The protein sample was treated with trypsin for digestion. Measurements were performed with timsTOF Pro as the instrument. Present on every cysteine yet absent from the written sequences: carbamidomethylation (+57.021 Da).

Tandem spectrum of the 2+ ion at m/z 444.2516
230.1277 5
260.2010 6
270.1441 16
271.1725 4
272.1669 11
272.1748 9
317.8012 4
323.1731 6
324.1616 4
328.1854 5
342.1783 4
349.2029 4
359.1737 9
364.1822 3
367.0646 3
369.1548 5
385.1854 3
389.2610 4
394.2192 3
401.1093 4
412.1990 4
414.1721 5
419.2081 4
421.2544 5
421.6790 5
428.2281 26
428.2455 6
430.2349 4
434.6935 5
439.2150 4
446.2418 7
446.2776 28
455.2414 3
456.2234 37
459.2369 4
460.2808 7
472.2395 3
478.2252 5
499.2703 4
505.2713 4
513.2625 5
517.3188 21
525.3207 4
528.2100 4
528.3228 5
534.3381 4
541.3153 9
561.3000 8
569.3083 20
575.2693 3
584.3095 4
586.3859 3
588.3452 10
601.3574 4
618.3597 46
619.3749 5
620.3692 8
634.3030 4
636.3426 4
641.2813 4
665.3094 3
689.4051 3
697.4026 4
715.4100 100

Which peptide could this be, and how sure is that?
#1 TAPTAWIK, 98%

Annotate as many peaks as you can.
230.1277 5 ?
260.2010 6 y2
270.1441 16 b3
271.1725 4 ?
272.1669 11 ?
272.1748 9 ?
317.8012 4 ?
323.1731 6 ?
324.1616 4 ?
328.1854 5 ?
342.1783 4 ?
349.2029 4 y6-H2O^2+
359.1737 9 int. TAW
364.1822 3 ?
367.0646 3 ?
369.1548 5 ?
385.1854 3 ?
389.2610 4 ?
394.2192 3 ?
401.1093 4 ?
412.1990 4 ?
414.1721 5 ?
419.2081 4 ?
421.2544 5 ?
421.6790 5 ?
428.2281 26 ?
428.2455 6 ?
430.2349 4 ?
434.6935 5 ?
439.2150 4 ?
446.2418 7 ?
446.2776 28 y3
455.2414 3 ?
456.2234 37 int. PTAW
459.2369 4 ?
460.2808 7 ?
472.2395 3 ?
478.2252 5 ?
499.2703 4 ?
505.2713 4 ?
513.2625 5 ?
517.3188 21 y4
525.3207 4 ?
528.2100 4 ?
528.3228 5 ?
534.3381 4 ?
541.3153 9 ?
561.3000 8 ?
569.3083 20 int. PTAWI
575.2693 3 ?
584.3095 4 ?
586.3859 3 ?
588.3452 10 ?
601.3574 4 ?
618.3597 46 y5
619.3749 5 ?
620.3692 8 ?
634.3030 4 ?
636.3426 4 ?
641.2813 4 ?
665.3094 3 ?
689.4051 3 ?
697.4026 4 y6-H2O
715.4100 100 y6